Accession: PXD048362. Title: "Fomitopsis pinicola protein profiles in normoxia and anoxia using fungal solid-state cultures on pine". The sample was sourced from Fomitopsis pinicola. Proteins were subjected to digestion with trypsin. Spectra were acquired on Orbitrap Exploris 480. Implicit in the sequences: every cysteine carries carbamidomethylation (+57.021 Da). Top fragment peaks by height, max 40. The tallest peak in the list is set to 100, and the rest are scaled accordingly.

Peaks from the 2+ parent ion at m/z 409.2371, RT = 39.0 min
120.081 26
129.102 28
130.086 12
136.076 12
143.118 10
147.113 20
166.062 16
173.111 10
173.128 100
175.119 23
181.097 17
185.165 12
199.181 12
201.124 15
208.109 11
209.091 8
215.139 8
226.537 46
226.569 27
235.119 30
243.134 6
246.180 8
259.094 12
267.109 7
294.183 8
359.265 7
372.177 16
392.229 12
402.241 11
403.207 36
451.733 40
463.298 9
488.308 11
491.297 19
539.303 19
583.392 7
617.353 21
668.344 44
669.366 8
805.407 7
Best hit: SLEELVK
Confidence in the match: 0.99
Modifications: none
Calculated mass: 816.4593 Da
Matched intensity: 32%
Bond coverage: 5 of 6
Protein: Hydantoin racemase (FOMPIDRAFT_1111618, S8ELN1)
Labelled peaks: 129.102 (y1-18); 130.086 (y1-17); 147.113 (y1); 173.128 (a2); 201.124 (b2); 246.180 (y2); 359.265 (y3); 372.177 (internal-LEE); 488.308 (y4); 617.353 (y5)